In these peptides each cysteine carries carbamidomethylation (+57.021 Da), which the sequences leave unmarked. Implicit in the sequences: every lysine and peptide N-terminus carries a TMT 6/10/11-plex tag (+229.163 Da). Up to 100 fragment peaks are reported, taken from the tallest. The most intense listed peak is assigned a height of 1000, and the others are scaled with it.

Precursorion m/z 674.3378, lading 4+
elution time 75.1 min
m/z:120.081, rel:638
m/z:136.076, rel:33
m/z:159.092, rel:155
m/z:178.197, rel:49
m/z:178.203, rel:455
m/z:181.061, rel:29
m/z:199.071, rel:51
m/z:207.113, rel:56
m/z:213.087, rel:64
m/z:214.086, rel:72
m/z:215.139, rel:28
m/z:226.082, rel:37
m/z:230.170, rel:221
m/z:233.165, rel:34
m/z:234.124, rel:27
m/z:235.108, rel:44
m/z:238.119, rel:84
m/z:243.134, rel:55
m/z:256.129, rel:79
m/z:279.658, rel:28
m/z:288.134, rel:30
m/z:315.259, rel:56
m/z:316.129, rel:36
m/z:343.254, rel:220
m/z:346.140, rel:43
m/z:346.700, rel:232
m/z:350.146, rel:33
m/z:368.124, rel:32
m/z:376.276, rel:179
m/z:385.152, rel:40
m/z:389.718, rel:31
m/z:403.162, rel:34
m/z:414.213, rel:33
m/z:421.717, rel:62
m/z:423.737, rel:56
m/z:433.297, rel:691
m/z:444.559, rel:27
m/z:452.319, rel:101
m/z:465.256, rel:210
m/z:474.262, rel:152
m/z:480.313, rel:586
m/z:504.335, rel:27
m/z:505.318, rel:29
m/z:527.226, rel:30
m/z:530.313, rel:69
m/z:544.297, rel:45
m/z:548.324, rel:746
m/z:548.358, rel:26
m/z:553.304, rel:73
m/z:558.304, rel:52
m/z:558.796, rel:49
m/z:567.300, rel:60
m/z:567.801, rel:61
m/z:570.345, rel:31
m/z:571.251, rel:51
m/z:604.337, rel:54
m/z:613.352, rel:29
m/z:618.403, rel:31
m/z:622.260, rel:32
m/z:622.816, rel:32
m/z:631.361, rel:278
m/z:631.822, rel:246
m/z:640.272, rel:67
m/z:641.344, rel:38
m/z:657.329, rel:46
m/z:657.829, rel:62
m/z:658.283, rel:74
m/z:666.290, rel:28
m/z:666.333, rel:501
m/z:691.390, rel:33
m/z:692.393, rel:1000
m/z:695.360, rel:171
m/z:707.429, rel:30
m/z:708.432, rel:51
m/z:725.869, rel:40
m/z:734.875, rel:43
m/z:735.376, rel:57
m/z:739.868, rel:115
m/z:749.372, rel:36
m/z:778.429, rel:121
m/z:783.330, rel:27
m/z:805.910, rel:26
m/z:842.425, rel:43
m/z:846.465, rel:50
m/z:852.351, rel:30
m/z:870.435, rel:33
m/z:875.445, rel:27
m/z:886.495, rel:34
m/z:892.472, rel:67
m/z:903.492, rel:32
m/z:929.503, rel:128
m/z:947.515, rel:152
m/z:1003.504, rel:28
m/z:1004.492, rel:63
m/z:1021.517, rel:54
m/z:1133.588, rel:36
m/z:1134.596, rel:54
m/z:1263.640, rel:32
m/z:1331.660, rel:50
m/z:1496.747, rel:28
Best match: LHPDPGTWESFLENFM[Oxidation]DGK (confidence 0.99)
Mods: oxidation on M16; Monoisotopic mass: 2693.3201 Da; Mass error: +0.7 ppm; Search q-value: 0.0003; Observed mass: 2693.322 Da; Order not fixed by the main ion series: P3-D4, P5-G6, S10-F11, L12-N14
Peak assignments: 376.276 = y1; 433.297 = y2; 548.324 = y3; 695.360 = y4; 842.425 = y5; 421.717 = y5 2+; 343.254 = b1; 480.313 = b2; 692.393 = b4; 346.700 = b4 2+; 846.465 = b6; 423.737 = b6 2+; 947.515 = b7; 474.262 = b7 2+; 1133.588 = b8; 567.300 = b8 2+; 631.822 = b9 2+; 1496.747 = b11; 530.313 = y3-H2O; 631.361 = y4-CH4SO; 778.429 = y5-CH4SO; 389.718 = y5-CH4SO 2+; 892.472 = y6-CH4SO; 1021.517 = y7-CH4SO; 1134.596 = y8-CH4SO; 929.503 = b7-H2O; 465.256 = b7-H2O 2+; 622.816 = b9-H2O 2+; 1331.660 = b10-H2O; 666.333 = b10-H2O 2+; 739.868 = b11-H2O 2+; 315.259 = a1; 452.319 = a2; 207.113 = int SF-CO; 213.087 = int PD; 215.139 = int LE-CO; 235.108 = int SF; 238.119 = int PGT-H2O; 243.134 = int LE; 256.129 = int PGT; 288.134 = int TW; 316.129 = int WE; 350.146 = int HPD; 385.152 = int WES-H2O; 403.162 = int WES; 571.251 = int PGTWE; 658.283 = int PGTWES; 120.081 = imm F; 159.092 = imm W; 230.170 = tag ion; 567.801 = b8 2+ M+1

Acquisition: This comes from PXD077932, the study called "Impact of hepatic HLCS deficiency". Species: Mus musculus. Recorded for this sample: run type: fraction series; material: liver; genotype: Hlcs floxed; time: 24 h fasted; tmt mix: eGFP-injected control and iCre-injected Hlcs liver knockout; fraction: 8. The protease used was trypsin. The peptide ions were fragmented by HCD; the mass spectrometer was Orbitrap Fusion Lumos.